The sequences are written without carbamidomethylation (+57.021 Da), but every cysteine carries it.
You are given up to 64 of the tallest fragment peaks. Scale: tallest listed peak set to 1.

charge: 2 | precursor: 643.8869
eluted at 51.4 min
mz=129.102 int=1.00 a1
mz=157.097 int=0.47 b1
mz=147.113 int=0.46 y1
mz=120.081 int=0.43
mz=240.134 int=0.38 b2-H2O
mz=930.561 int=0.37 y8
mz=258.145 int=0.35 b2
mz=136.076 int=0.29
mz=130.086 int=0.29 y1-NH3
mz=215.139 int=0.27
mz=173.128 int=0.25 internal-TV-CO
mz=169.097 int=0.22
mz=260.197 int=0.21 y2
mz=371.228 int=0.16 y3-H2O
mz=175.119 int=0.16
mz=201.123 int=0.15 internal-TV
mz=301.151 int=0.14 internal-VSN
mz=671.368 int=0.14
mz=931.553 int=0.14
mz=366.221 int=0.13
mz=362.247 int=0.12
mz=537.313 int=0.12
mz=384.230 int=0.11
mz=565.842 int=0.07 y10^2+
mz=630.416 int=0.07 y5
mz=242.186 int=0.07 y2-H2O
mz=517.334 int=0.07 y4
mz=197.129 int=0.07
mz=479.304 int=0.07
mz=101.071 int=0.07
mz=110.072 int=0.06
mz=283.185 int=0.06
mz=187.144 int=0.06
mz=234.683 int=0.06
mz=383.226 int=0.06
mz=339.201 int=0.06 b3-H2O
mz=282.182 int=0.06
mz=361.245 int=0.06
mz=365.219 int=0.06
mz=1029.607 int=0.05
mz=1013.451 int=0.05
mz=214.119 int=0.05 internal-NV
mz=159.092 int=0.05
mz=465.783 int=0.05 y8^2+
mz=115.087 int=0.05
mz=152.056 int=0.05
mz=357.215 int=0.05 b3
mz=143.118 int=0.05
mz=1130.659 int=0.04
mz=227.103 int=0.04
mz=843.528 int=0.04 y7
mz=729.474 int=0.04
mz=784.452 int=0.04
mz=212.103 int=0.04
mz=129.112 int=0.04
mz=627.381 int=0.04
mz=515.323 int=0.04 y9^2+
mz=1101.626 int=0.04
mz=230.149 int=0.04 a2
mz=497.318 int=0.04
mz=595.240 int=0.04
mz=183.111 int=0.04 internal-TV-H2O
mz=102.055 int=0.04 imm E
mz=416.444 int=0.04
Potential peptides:
1) [Carbamyl]-LTVSNVLKEIK, 0.99
Chemical formula: C57H103N15O18
Mass error: -1.0 ppm
Source protein: Transferrin receptor protein 1 (TFRC, P02786)
Protein positions: 375-385
Organism: Homo sapiens
Precursor neutral mass: 1285.759 Da
Stretches of unproven order: N5-V6, K8-E9

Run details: The sample derives from Homo sapiens. Sample details: material: lung tissue; clinical group: lung squamous cell carcinoma tumor; method: label-free LC-MS/MS, Q Exactive, basic reversed-phase fractionation; fraction: bRPLC fraction 04. The protease here was trypsin. Note that fragmentation was by HCD.